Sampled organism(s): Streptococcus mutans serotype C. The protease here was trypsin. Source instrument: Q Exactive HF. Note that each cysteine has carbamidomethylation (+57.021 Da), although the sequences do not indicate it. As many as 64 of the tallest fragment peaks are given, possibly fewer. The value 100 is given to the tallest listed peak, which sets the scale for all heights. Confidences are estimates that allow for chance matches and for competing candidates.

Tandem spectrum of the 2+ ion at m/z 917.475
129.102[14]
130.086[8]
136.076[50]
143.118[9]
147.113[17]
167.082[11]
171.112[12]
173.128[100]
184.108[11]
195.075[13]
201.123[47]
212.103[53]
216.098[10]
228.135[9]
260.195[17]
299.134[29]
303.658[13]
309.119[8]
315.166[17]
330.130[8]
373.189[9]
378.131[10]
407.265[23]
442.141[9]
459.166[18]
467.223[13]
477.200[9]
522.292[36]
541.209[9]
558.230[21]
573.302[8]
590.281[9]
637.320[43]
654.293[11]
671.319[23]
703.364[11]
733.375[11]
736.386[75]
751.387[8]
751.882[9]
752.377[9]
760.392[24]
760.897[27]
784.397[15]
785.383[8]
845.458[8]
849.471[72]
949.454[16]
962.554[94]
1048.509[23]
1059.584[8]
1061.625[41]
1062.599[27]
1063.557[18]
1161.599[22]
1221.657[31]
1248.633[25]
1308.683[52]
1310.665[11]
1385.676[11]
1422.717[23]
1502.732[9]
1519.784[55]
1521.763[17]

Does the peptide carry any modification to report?
No, none to report.

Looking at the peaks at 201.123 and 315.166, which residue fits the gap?
The step is 114.043; asparagine (N) has residue mass 114.043 and matches it.

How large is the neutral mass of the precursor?
The value is 1832.935 Da, the product of (m/z − 1.00728) and 2.

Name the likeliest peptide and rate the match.
SLNPNSCVLIVDDFLK, probability 99%

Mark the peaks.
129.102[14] y1-H2O
130.086[8] y1-NH3
136.076[50] ?
143.118[9] ?
147.113[17] y1
167.082[11] ?
171.112[12] ?
173.128[100] a2
184.108[11] internal NP-CO
195.075[13] ?
201.123[47] b2
212.103[53] internal NP
216.098[10] ?
228.135[9] internal LN
260.195[17] y2
299.134[29] internal PNS
303.658[13] ?
309.119[8] ?
315.166[17] b3
330.130[8] internal VDD
373.189[9] internal CVL
378.131[10] internal DDF
407.265[23] y3
442.141[9] ?
459.166[18] internal PNSC
467.223[13] ?
477.200[9] internal VDDF
522.292[36] y4
541.209[9] ?
558.230[21] internal PNSCV
573.302[8] ?
590.281[9] ?
637.320[43] y5
654.293[11] ?
671.319[23] internal PNSCVL
703.364[11] ?
733.375[11] ?
736.386[75] y6
751.387[8] y13-H2O++
751.882[9] y13-NH3++
752.377[9] ?
760.392[24] y13++
760.897[27] y13++ iso1
784.397[15] ?
785.383[8] ?
845.458[8] ?
849.471[72] y7
949.454[16] ?
962.554[94] y8
1048.509[23] ?
1059.584[8] ?
1061.625[41] y9
1062.599[27] ?
1063.557[18] ?
1161.599[22] ?
1221.657[31] y10
1248.633[25] ?
1308.683[52] y11
1310.665[11] ?
1385.676[11] ?
1422.717[23] y12
1502.732[9] ?
1519.784[55] y13
1521.763[17] ?

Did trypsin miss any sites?
There are none.

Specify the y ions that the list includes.
y1, y2, y3, y4, y5, y6, y7, y8, y9, y10, y11, y12 and y13.